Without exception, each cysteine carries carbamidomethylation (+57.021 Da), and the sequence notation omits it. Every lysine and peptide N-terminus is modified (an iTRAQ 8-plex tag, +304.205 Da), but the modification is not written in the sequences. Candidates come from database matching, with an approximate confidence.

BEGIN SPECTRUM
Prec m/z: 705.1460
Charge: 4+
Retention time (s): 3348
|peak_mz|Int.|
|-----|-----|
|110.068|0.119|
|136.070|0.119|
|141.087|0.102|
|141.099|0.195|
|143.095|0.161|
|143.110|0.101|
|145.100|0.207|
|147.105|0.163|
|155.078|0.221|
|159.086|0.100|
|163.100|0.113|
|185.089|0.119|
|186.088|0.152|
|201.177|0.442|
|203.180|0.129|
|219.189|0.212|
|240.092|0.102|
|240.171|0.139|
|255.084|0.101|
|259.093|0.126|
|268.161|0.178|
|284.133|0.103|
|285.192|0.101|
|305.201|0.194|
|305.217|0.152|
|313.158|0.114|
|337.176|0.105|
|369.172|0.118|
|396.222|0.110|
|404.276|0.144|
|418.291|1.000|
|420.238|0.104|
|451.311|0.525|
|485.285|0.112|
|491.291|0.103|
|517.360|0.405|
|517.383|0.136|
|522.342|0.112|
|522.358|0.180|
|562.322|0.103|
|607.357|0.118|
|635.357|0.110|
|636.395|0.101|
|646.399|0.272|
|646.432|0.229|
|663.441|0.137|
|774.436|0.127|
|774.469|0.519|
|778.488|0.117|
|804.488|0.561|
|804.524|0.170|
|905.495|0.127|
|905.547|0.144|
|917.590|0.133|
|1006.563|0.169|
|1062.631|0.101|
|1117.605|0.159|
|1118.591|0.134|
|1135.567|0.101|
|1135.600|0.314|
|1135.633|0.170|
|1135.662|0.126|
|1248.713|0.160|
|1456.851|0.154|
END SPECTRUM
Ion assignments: 451.311 (y1), 522.358 (y2), 636.395 (y3), 804.488 (y5), 917.590 (y6), 1456.851 (y12), 418.291 (b1), 517.360 (b2), 646.399 (b3), 774.469 (b4), 905.495 (b5), 1006.563 (b6), 1135.600 (b7), 1117.605 (b7-H2O), 1118.591 (b7-NH3), 186.088 (QG internal), 396.222 (PGLQ internal)
Candidate sequences:
- IVEQMTEIIPGLQGSLPANAK | near certain
Modifications: only the fixed ones
Chemical formula: C111[13C]14H213N31[15N]2O37S
Calculated mass: 2816.5931 Da
Precursor error: -13.6 ppm
Explained intensity: 43%
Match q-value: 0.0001
Measured neutral mass: 2816.555 Da
Order not fixed by the main ion series: P10-S15, P17-A18

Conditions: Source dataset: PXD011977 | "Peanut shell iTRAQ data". Sample species: Arachis hypogaea. Recorded for this sample: run type: fraction series; material: shell; extract: high-pH reversed-phase peptide fraction; itraq channels: mixed treatment conditions. Digestion was done with trypsin. Mass spectrometer used: TripleTOF 5600.